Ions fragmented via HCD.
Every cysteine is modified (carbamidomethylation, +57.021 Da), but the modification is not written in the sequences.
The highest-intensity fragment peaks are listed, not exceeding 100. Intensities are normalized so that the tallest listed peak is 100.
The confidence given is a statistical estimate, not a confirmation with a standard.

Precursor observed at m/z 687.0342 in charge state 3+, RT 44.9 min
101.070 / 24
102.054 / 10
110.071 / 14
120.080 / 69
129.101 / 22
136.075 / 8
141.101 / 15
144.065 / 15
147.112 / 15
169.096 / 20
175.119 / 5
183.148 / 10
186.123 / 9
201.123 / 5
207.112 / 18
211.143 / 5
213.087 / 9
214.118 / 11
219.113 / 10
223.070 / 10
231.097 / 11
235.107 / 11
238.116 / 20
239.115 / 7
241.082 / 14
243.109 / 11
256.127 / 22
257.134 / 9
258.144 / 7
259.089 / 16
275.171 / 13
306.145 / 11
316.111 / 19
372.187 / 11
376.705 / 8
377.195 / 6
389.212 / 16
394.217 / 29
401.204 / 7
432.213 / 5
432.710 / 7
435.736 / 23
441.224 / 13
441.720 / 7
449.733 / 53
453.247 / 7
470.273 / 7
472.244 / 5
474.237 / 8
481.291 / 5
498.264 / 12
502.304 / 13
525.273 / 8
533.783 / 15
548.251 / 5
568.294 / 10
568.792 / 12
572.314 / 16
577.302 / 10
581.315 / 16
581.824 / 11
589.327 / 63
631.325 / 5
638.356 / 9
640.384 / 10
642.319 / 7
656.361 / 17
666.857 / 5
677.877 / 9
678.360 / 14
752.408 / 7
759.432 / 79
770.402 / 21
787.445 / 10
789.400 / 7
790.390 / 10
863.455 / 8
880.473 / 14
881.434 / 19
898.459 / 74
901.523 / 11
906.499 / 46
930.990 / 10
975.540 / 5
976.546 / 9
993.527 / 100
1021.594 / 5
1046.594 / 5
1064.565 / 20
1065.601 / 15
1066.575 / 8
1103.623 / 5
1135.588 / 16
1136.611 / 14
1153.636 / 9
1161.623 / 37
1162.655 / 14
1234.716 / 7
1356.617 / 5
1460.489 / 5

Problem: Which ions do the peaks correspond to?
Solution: y1 +K (147.112), y3 +GA (275.171), y4 +N (389.212), y5 +L (502.304), y6 +S (589.327), y8 +AV (759.432), y9 +F (906.499), y10 +S (993.527), y11 +A (1064.565), y12 +P (1161.623), y12²⁺ (581.315), b2 +[Acetyl]-ES (259.089), b3 +G (316.111), b6 +LKV (656.361), b7 +N (770.402), b8 +Q (898.459), b8²⁺ (449.733), b9²⁺ +P (498.264), b10²⁺ +A (533.783), b11²⁺ +S (577.302), y1-H2O (129.101), y2-NH3 (201.123), y3-NH3 (258.144), y4-NH3 (372.187), b2-H2O (241.082), b6-H2O (638.356), b7-H2O²⁺ (376.705), b7-NH3²⁺ (377.195), b8-NH3 (881.434), b8-NH3²⁺ (441.224), b10-NH3²⁺ (525.273), b11-H2O (1135.588), b11-H2O²⁺ (568.294), b12-NH3²⁺ (642.319), a1 (144.065), a2 (231.097), internal PA-CO (141.101), internal PA (169.096), internal VN-CO (186.123), internal SF-CO (207.112), internal VN (214.118), internal FA (219.113), internal SF (235.107), internal PAS-H2O (238.116), internal NQ (243.109), internal PAS (256.127), internal ASF (306.145), internal KVNQ (470.273), Imm-Q (101.070), Imm-E (102.054), Imm-F (120.080), b11-H2O²⁺ iso1 (568.792)

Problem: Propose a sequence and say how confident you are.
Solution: [Acetyl]-ESGLKVNQPASFAVSLNGAK
Probability: 0.99

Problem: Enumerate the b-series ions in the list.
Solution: b2, b3, b6, b7, b8, b9, b10 and b11.

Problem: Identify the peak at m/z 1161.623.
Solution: That's y12 at m/z 1161.623, in other words the last 12 residues (PASFAVSLNGAK), charge 1+.

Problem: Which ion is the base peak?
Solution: Ion: y10. m/z: 993.527. Corresponds to the last 10 residues (SFAVSLNGAK), charge 1+.